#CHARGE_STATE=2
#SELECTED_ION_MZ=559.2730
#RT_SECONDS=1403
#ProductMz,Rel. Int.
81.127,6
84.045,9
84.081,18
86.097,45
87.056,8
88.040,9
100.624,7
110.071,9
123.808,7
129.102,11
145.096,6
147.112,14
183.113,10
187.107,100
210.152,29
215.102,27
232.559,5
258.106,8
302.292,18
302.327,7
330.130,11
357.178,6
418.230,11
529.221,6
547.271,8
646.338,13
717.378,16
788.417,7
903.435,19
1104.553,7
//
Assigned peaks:
147.112 → y1
418.230 → y4
547.271 → y5
646.338 → y6
717.378 → y7
788.417 → y8
903.435 → y9
215.102 → b2
330.130 → b3
129.102 → y1-H2O
88.040 → a1
187.107 → a2
258.106 → int. DAA
357.178 → int. VDAA
84.045 → immonium E-H2O
84.081 → immonium K-NH3
Candidates, best first:
- DVDAAVEAAEK (prob. 99%)
Modifications: none; Formula: C46H76N12O20; Calculated monoisotopic mass: 1116.5299 Da; Error: +1.4 ppm; Backbone bonds with an ion: 7 of 10; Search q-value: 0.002; Precursor neutral mass: 1116.531 Da; Order taken from the database: D1-V2, A8-E10

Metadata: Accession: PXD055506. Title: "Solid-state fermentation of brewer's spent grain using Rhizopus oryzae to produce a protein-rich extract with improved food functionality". The study covers Hordeum vulgare and Rhizopus arrhizus. Recorded for this sample: treatment: solid-state fermentation with Rhizopus oryzae; material: brewer's spent grain. Proteins were digested with trypsin. Acquired on Q Exactive HF with HCD.